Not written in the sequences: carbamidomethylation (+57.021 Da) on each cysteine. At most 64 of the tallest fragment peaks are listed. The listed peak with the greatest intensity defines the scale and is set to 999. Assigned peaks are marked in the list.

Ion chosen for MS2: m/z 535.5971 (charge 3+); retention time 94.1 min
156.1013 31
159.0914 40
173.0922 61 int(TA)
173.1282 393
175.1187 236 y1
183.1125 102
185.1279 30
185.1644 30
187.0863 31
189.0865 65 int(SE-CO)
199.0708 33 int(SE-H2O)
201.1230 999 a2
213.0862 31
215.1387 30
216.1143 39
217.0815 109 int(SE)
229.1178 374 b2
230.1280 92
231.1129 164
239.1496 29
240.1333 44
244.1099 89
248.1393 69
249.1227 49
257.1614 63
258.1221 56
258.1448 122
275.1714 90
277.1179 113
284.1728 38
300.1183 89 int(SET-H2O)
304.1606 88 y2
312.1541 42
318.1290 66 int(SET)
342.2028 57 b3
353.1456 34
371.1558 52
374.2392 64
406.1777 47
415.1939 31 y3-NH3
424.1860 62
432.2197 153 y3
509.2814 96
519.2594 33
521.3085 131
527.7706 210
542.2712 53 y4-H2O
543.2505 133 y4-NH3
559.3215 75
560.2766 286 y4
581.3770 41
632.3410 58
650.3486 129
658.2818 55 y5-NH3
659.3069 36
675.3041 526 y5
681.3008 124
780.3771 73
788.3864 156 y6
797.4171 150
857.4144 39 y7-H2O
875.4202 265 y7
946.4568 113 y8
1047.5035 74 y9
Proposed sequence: DLLSETASLDQQER - 50%; alternatively DLLSETASIDQQER - 50%
I/L variants: identical fragment masses.

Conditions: Species in the dataset: Alteromonas macleodii and Ruegeria pomeroyi DSS-3. Conditions of this sample: strain: DSS-3; material: cells; medium: acetate. The proteins had been digested by trypsin. Spectrometer: Orbitrap Fusion.